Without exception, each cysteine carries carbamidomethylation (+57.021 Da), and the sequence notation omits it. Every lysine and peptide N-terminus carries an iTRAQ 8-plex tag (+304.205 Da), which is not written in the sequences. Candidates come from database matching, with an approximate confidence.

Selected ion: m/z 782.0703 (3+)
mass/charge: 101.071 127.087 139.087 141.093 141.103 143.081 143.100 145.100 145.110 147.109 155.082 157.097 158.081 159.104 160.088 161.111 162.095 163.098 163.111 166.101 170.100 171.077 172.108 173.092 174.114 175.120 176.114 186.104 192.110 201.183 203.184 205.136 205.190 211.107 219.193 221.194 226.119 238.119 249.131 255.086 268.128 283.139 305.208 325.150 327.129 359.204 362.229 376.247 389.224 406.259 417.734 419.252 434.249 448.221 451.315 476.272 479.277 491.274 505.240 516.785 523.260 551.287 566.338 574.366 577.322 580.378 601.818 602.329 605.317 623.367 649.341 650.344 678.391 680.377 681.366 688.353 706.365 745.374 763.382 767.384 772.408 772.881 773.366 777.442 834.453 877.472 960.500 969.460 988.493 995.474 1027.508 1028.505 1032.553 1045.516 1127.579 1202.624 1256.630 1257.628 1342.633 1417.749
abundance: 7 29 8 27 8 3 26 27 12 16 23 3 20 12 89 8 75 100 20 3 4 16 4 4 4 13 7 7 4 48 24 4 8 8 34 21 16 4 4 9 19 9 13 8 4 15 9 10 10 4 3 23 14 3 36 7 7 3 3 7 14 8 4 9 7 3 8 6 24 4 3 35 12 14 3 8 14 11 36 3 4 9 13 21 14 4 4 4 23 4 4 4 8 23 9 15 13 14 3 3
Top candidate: NGETGPQGPP[Oxidation]GPTGPGGDK (fair, 75%)
Measured neutral mass: 2343.189 Da
Matched peaks: 451.32 [y1+], 566.34 [y2+], 623.37 [y3+], 680.38 [y4+], 777.44 [y5+], 389.22 [y5++], 834.45 [y6+], 417.73 [y6++], 1032.55 [y8+], 516.79 [y8++], 1202.62 [y10+], 601.82 [y10++], 650.34 [y11++], 419.25 [b1+], 476.27 [b2+], 605.32 [b3+], 706.37 [b4+], 763.38 [b5+], 988.49 [b7+], 1045.52 [b8+], 688.35 [b4-H2O+], 745.37 [b5-H2O+], 1027.51 [b8-H2O+], 1028.51 [b8-NH3+], 577.32 [a3+], 960.50 [a7+], 268.13 [int GPP[Oxidation]], 283.14 [int GPQ], 325.15 [int GPP[Oxidation]G], 327.13 [int PGGD], 101.07 [Imm-Q], 305.21 [cleaved tag]

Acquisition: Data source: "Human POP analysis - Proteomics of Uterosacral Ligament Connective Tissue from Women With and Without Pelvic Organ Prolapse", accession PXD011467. The biological source of the sample is Homo sapiens. The protease used was trypsin. Spectra from Q Exactive.